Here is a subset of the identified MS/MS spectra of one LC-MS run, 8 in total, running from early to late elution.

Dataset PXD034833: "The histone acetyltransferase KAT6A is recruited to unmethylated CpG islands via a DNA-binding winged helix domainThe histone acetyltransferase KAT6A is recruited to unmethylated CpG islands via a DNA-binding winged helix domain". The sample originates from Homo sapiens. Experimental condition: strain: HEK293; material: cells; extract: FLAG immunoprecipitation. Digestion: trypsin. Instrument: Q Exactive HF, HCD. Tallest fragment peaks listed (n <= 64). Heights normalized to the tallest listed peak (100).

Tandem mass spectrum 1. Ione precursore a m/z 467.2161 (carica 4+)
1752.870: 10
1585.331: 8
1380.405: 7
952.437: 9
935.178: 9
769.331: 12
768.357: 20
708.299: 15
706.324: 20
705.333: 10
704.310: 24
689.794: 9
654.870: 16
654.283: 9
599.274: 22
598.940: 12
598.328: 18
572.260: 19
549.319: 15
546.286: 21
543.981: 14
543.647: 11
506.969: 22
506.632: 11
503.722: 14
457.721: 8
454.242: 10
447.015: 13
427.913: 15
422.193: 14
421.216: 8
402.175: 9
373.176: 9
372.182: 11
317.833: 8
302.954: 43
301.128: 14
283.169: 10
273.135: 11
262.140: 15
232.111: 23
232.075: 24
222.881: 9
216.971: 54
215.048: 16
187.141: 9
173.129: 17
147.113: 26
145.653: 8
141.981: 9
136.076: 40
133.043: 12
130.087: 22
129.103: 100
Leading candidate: AC[Carbamidomethyl]VKTYHYHC[Carbamidomethyl]GVQDK
Est. probability: 0.99
Observed mass: 1864.835 Da | Residues the ladder does not order: T5-Y6, G11-Q13
Peak annotations:
1752.870: 10 ?
1585.331: 8 ?
1380.405: 7 ?
952.437: 9 ?
935.178: 9 ?
769.331: 12 ?
768.357: 20 y12(2+)
708.299: 15 ?
706.324: 20 y6
705.333: 10 b6-H2O
704.310: 24 y11(2+)
689.794: 9 ?
654.870: 16 ?
654.283: 9 ?
599.274: 22 y14(3+) M+1
598.940: 12 y14(3+)
598.328: 18 ?
572.260: 19 y9(2+)
549.319: 15 ?
546.286: 21 y5
543.981: 14 ?
543.647: 11 ?
506.969: 22 ?
506.632: 11 ?
503.722: 14 y8(2+)
457.721: 8 ?
454.242: 10 ?
447.015: 13 ?
427.913: 15 ?
422.193: 14 y7(2+)
421.216: 8 ?
402.175: 9 internal-TYH
373.176: 9 y3-NH3
372.182: 11 ?
317.833: 8 ?
302.954: 43 ?
301.128: 14 ?
283.169: 10 ?
273.135: 11 ?
262.140: 15 y2
232.111: 23 ?
232.075: 24 b2
222.881: 9 ?
216.971: 54 ?
215.048: 16 ?
187.141: 9 ?
173.129: 17 ?
147.113: 26 y1
145.653: 8 ?
141.981: 9 ?
136.076: 40 Imm-Y
133.043: 12 Imm-C(cam)
130.087: 22 y1-NH3
129.103: 100 y1-H2O

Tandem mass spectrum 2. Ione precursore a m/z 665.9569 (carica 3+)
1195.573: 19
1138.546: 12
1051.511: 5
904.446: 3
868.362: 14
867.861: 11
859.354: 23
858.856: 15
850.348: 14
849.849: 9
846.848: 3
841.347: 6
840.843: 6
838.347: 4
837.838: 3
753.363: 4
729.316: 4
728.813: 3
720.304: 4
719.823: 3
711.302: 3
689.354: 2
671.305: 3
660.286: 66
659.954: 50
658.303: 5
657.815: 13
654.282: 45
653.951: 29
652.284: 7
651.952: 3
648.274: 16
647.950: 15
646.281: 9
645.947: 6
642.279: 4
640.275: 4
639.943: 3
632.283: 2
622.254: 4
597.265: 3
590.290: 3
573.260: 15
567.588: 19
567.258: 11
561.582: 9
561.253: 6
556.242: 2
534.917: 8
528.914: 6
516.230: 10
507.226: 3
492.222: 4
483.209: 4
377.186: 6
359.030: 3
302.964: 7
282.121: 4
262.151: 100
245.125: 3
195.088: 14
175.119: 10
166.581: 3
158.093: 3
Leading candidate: YDDRGSRDYDRGYDSR
Est. probability: 0.90
Observed mass: 1994.849 Da | Residues the ladder does not order: Y1-D2, R4-D8, Y9-D10, Y13-D14
Peak annotations:
1195.573: 19 ?
1138.546: 12 ?
1051.511: 5 ?
904.446: 3 ?
868.362: 14 b14(2+) M+1
867.861: 11 b14(2+)
859.354: 23 b14-NH3(2+)
858.856: 15 b14-H2O(2+)
850.348: 14 ?
849.849: 9 ?
846.848: 3 ?
841.347: 6 ?
840.843: 6 ?
838.347: 4 ?
837.838: 3 ?
753.363: 4 y6
729.316: 4 b12(2+) M+1
728.813: 3 b12(2+)
720.304: 4 b12-NH3(2+)
719.823: 3 ?
711.302: 3 ?
689.354: 2 ?
671.305: 3 ?
660.286: 66 precursor-NH3(3+)
659.954: 50 precursor-H2O(3+)
658.303: 5 ?
657.815: 13 ?
654.282: 45 ?
653.951: 29 ?
652.284: 7 ?
651.952: 3 ?
648.274: 16 ?
647.950: 15 ?
646.281: 9 ?
645.947: 6 ?
642.279: 4 ?
640.275: 4 ?
639.943: 3 ?
632.283: 2 ?
622.254: 4 b10(2+)
597.265: 3 y5
590.290: 3 ?
573.260: 15 y14(3+)
567.588: 19 ?
567.258: 11 ?
561.582: 9 ?
561.253: 6 ?
556.242: 2 ?
534.917: 8 y13(3+)
528.914: 6 ?
516.230: 10 y8(2+)
507.226: 3 y8-H2O(2+)
492.222: 4 internal-YDRG
483.209: 4 b8(2+)
377.186: 6 y6(2+)
359.030: 3 ?
302.964: 7 ?
282.121: 4 ?
262.151: 100 y2
245.125: 3 y2-NH3
195.088: 14 ?
175.119: 10 y1
166.581: 3 ?
158.093: 3 y1-NH3
Probably co-isolated: HGSFNTVQASER, charge 2, m/z 666.82; its peaks: b2 195.088, b3 282.121, y5 590.290, y6 689.354, y8 904.446, y10 1138.546, y11 1195.573

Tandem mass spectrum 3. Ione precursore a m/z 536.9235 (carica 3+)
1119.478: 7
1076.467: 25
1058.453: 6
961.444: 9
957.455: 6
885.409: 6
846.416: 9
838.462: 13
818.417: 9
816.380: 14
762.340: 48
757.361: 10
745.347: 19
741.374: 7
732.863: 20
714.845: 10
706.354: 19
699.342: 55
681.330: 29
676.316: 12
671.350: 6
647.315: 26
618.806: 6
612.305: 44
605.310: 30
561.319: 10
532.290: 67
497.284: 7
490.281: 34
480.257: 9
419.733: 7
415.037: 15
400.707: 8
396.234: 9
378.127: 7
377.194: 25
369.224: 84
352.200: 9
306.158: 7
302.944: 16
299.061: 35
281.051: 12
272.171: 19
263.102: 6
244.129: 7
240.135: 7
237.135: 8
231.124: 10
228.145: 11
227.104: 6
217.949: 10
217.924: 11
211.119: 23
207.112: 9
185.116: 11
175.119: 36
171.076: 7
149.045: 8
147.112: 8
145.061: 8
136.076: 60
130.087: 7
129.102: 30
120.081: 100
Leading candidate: GSLDRTDASTDLAMR
Est. probability: 0.90
Observed mass: 1607.749 Da | Residues the ladder does not order: G1-S2, R5-D7
Peak annotations:
1119.478: 7 b11
1076.467: 25 ?
1058.453: 6 ?
961.444: 9 y9-H2O
957.455: 6 ?
885.409: 6 b9-H2O
846.416: 9 y8-H2O
838.462: 13 ?
818.417: 9 ?
816.380: 14 b8
762.340: 48 ?
757.361: 10 ?
745.347: 19 b7
741.374: 7 ?
732.863: 20 y13(2+)
714.845: 10 ?
706.354: 19 y6
699.342: 55 ?
681.330: 29 ?
676.316: 12 y12(2+)
671.350: 6 ?
647.315: 26 ?
618.806: 6 y11(2+)
612.305: 44 b6-H2O
605.310: 30 y5
561.319: 10 ?
532.290: 67 ?
497.284: 7 ?
490.281: 34 y4
480.257: 9 ?
419.733: 7 ?
415.037: 15 ?
400.707: 8 ?
396.234: 9 ?
378.127: 7 ?
377.194: 25 y3
369.224: 84 ?
352.200: 9 ?
306.158: 7 y2
302.944: 16 ?
299.061: 35 ?
281.051: 12 ?
272.171: 19 ?
263.102: 6 ?
244.129: 7 ?
240.135: 7 b3-H2O
237.135: 8 y4-NH3(2+)
231.124: 10 ?
228.145: 11 ?
227.104: 6 ?
217.949: 10 ?
217.924: 11 ?
211.119: 23 ?
207.112: 9 ?
185.116: 11 ?
175.119: 36 y1
171.076: 7 ?
149.045: 8 ?
147.112: 8 ?
145.061: 8 b2
136.076: 60 ?
130.087: 7 ?
129.102: 30 ?
120.081: 100 ?
Probably co-isolated: ARPATDSFDDYPPR, charge 3, m/z 536.59; its peaks: b2 228.145, y2 272.171, y3 369.224, b4 396.234, b5 497.284, y4 532.290, y5 647.315, b7 699.342, y6 762.340, b10 1076.467

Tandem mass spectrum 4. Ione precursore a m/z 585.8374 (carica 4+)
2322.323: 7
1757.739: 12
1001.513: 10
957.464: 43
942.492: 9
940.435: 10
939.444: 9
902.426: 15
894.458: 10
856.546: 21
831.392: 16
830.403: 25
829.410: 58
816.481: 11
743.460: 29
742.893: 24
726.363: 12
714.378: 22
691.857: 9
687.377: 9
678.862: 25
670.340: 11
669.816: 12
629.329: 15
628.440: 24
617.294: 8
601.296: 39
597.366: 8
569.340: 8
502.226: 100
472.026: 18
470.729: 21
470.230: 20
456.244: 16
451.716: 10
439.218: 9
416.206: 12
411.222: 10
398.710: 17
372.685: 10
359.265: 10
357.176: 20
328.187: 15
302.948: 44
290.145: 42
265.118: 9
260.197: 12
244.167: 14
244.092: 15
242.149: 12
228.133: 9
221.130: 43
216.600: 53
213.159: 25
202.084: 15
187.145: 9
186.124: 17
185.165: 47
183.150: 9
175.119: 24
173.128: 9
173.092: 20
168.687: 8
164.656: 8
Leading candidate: GKGKGGSGDSAVKQVQIDGLVVLK
Est. probability: 0.99
Observed mass: 2339.320 Da | Residues the ladder does not order: G1-K2, G3-G8, K13-V15, G19-V21, L23-K24
Peak annotations:
2322.323: 7 ?
1757.739: 12 ?
1001.513: 10 b12
957.464: 43 ?
942.492: 9 ?
940.435: 10 ?
939.444: 9 ?
902.426: 15 b11
894.458: 10 ?
856.546: 21 y8
831.392: 16 b10
830.403: 25 ?
829.410: 58 ?
816.481: 11 ?
743.460: 29 y7
742.893: 24 b16(2+)
726.363: 12 b9-H2O
714.378: 22 ?
691.857: 9 ?
687.377: 9 ?
678.862: 25 b15(2+)
670.340: 11 b15-NH3(2+)
669.816: 12 ?
629.329: 15 b8
628.440: 24 y6
617.294: 8 ?
601.296: 39 ?
597.366: 8 y11-H2O(2+)
569.340: 8 ?
502.226: 100 ?
472.026: 18 ?
470.729: 21 ?
470.230: 20 ?
456.244: 16 ?
451.716: 10 b11(2+)
439.218: 9 ?
416.206: 12 b10(2+)
411.222: 10 ?
398.710: 17 ?
372.685: 10 b9(2+)
359.265: 10 y3
357.176: 20 internal-QID
328.187: 15 ?
302.948: 44 ?
290.145: 42 ?
265.118: 9 ?
260.197: 12 y2
244.167: 14 ?
244.092: 15 ?
242.149: 12 ?
228.133: 9 ?
221.130: 43 ?
216.600: 53 ?
213.159: 25 ?
202.084: 15 ?
187.145: 9 ?
186.124: 17 b2
185.165: 47 ?
183.150: 9 ?
175.119: 24 ?
173.128: 9 ?
173.092: 20 ?
168.687: 8 ?
164.656: 8 ?
Probably co-isolated: VLQDLVPDDR, charge 2, m/z 585.31; its peaks: y1 175.119, b2 213.159, y2 290.145, b4 456.244, y4 502.226, y5 601.296, y6 714.378, y8 957.464

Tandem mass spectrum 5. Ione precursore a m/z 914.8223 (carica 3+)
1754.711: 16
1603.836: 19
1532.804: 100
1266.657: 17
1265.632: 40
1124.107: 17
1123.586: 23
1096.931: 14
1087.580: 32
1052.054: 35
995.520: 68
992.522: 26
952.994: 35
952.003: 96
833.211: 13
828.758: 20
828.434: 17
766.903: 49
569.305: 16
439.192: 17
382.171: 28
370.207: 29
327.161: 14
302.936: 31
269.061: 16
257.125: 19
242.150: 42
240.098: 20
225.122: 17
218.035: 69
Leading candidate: LQQQAALSPTTAPAVSSVSKQETIMR
Est. probability: 0.90
Observed mass: 2741.445 Da | Residues the ladder does not order: L1-Q2, Q4-A5, P9-T11, P13-V15, S16-V18, S19-R26
Peak annotations:
1754.711: 16 ?
1603.836: 19 y15
1532.804: 100 y14
1266.657: 17 ?
1265.632: 40 y11
1124.107: 17 ?
1123.586: 23 ?
1096.931: 14 ?
1087.580: 32 y21(2+)
1052.054: 35 y20(2+)
995.520: 68 y19(2+)
992.522: 26 y8
952.994: 35 ?
952.003: 96 y18(2+)
833.211: 13 ?
828.758: 20 ?
828.434: 17 ?
766.903: 49 y14(2+)
569.305: 16 b5
439.192: 17 ?
382.171: 28 ?
370.207: 29 b3
327.161: 14 ?
302.936: 31 ?
269.061: 16 ?
257.125: 19 internal-QQ
242.150: 42 b2
240.098: 20 ?
225.122: 17 b2-NH3
218.035: 69 ?

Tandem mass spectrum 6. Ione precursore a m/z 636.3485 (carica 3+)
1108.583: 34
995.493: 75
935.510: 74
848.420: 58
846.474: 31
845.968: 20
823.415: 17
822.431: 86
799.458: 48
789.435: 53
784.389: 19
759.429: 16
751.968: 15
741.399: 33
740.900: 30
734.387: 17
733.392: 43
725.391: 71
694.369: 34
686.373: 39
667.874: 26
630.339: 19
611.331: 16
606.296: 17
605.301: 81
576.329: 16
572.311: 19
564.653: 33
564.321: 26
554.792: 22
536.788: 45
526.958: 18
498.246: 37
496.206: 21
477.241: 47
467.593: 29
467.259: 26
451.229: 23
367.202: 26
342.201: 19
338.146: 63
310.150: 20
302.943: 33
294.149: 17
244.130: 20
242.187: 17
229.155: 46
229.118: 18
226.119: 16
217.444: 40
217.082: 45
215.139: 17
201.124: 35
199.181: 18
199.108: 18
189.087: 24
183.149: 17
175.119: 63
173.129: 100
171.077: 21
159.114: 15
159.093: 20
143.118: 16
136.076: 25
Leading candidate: TDLKDLIIFDKQSSQR
Est. probability: 0.99
Observed mass: 1906.024 Da | Residues the ladder does not order: T1-D2, S13-Q15
Peak annotations:
1108.583: 34 y9
995.493: 75 y8
935.510: 74 ?
848.420: 58 y7
846.474: 31 y14(2+) M+1
845.968: 20 y14(2+)
823.415: 17 ?
822.431: 86 ?
799.458: 48 b7
789.435: 53 y13(2+)
784.389: 19 ?
759.429: 16 ?
751.968: 15 ?
741.399: 33 ?
740.900: 30 ?
734.387: 17 ?
733.392: 43 y6
725.391: 71 y12(2+)
694.369: 34 ?
686.373: 39 b6
667.874: 26 y11(2+)
630.339: 19 precursor-H2O(3+)
611.331: 16 y10(2+)
606.296: 17 ?
605.301: 81 y5
576.329: 16 ?
572.311: 19 ?
564.653: 33 y14(3+) M+1
564.321: 26 y14(3+)
554.792: 22 y9(2+)
536.788: 45 ?
526.958: 18 ?
498.246: 37 y8(2+)
496.206: 21 ?
477.241: 47 y4
467.593: 29 ?
467.259: 26 ?
451.229: 23 ?
367.202: 26 y6(2+)
342.201: 19 internal-DLI
338.146: 63 ?
310.150: 20 ?
302.943: 33 ?
294.149: 17 y5-H2O(2+)
244.130: 20 internal-KD
242.187: 17 internal-LK
229.155: 46 ?
229.118: 18 internal-DL
226.119: 16 ?
217.444: 40 ?
217.082: 45 b2
215.139: 17 ?
201.124: 35 internal-DL-CO
199.181: 18 ?
199.108: 18 ?
189.087: 24 a2
183.149: 17 ?
175.119: 63 y1
173.129: 100 ?
171.077: 21 ?
159.114: 15 ?
159.093: 20 ?
143.118: 16 ?
136.076: 25 ?

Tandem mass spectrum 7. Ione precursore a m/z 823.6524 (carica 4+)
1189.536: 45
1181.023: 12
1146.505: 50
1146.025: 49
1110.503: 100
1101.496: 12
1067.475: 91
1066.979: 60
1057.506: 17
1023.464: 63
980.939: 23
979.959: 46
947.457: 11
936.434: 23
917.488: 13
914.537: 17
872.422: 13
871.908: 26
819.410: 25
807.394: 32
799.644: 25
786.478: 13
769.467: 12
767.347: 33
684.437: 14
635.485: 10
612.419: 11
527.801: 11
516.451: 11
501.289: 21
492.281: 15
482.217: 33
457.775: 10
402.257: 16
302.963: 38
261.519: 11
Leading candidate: RKITLSSQSASSSSEEGYLERIDGLDFC[Carbamidomethyl]R
Est. probability: 0.90
Observed mass: 3290.580 Da | Residues the ladder does not order: R1-L5, G17-D23, G24-D26, F27-R29
Peak annotations:
1189.536: 45 y21(2+)
1181.023: 12 y21-NH3(2+)
1146.505: 50 ?
1146.025: 49 y20(2+)
1110.503: 100 y19(2+)
1101.496: 12 y19-H2O(2+)
1067.475: 91 y18(2+) M+1
1066.979: 60 y18(2+)
1057.506: 17 ?
1023.464: 63 y17(2+)
980.939: 23 ?
979.959: 46 y16(2+)
947.457: 11 ?
936.434: 23 y15(2+)
917.488: 13 ?
914.537: 17 b8
872.422: 13 ?
871.908: 26 y14(2+)
819.410: 25 precursor-NH3(4+)
807.394: 32 y13(2+)
799.644: 25 ?
786.478: 13 b7
769.467: 12 b7-NH3
767.347: 33 y6
684.437: 14 ?
635.485: 10 ?
612.419: 11 b5
527.801: 11 b10-H2O(2+)
516.451: 11 ?
501.289: 21 b9(2+)
492.281: 15 b9-H2O(2+)
482.217: 33 y3
457.775: 10 b8(2+)
402.257: 16 ?
302.963: 38 ?
261.519: 11 ?

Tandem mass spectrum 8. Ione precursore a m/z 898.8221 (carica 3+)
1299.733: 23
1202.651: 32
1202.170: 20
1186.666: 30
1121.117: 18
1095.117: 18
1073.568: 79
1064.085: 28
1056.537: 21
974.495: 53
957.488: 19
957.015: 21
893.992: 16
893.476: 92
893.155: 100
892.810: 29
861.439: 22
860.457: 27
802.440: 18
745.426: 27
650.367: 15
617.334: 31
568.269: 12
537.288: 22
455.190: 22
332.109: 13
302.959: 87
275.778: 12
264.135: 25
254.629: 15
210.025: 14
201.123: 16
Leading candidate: QYYLSKIEELQLIVNDKSQNLR
Est. probability: 0.90
Observed mass: 2693.444 Da | Residues the ladder does not order: Q1-Y2, S5-Q11, S18-R22
Peak annotations:
1299.733: 23 y11
1202.651: 32 ?
1202.170: 20 y20(2+)
1186.666: 30 y10
1121.117: 18 ?
1095.117: 18 ?
1073.568: 79 y9
1064.085: 28 y18(2+)
1056.537: 21 y9-NH3
974.495: 53 y8
957.488: 19 ?
957.015: 21 ?
893.992: 16 ?
893.476: 92 ?
893.155: 100 precursor-NH3(3+)
892.810: 29 precursor-H2O(3+)
861.439: 22 ?
860.457: 27 y7
802.440: 18 b13-H2O(2+)
745.426: 27 y6
650.367: 15 y11(2+)
617.334: 31 y5
568.269: 12 b4
537.288: 22 y9(2+)
455.190: 22 b3
332.109: 13 ?
302.959: 87 ?
275.778: 12 ?
264.135: 25 a2
254.629: 15 ?
210.025: 14 ?
201.123: 16 internal-LS